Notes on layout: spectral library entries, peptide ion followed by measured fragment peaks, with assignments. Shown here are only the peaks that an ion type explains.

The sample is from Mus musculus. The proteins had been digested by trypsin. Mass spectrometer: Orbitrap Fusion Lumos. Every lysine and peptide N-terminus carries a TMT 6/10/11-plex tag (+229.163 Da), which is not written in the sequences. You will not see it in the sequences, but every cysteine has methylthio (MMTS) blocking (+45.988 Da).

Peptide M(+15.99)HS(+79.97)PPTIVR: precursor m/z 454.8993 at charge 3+
110.071 10 "imm H" | 158.092 3 "y1-NH3" | 175.119 19 "y1" | 230.170 21 "cleaved tag" |
257.161 7 "y2-NH3" | 257.636 4 "b2 2+" | 274.187 4 "y2" | 292.147 17 "b3-H3PO4 2+" |
293.189 9 "y5 2+" | 312.192 4 "internal-PTI" | 340.673 5 "b4-H3PO4 2+" | 341.716 10 "y6 2+" |
377.205 7 "b1" | 387.271 12 "y3" | 422.239 6 "prec-H3PO4 3+" | 444.756 5 "y8-H3PO4 2+" |
450.267 5 "b2-CH4SO" | 488.319 27 "y4" | 514.264 4 "b2" | 567.361 9 "y5-H2O" |
568.345 4 "y5-NH3" | 583.286 9 "b3-H3PO4" | 585.371 100 "y5" | 682.424 18 "y6"
Probability correct: 99%

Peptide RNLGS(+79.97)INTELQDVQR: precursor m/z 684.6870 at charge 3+
175.119 30 "y1" | 230.170 63 "cleaved tag" | 370.225 81 "b5-H3PO4 2+" | 402.247 64 "y3" |
483.789 33 "b7-H3PO4 2+" | 517.274 23 "y4" | 598.834 36 "b9-H3PO4 2+" | 645.333 39 "y5" |
652.029 100 "prec-H3PO4 3+" | 758.417 53 "y6" | 776.919 36 "b12-H3PO4 2+" | 777.420 57 "b12-H3PO4 2+ 13C" |
887.459 28 "y7" | 988.507 27 "y8" | 1102.551 20 "y9"
Probability correct: 99%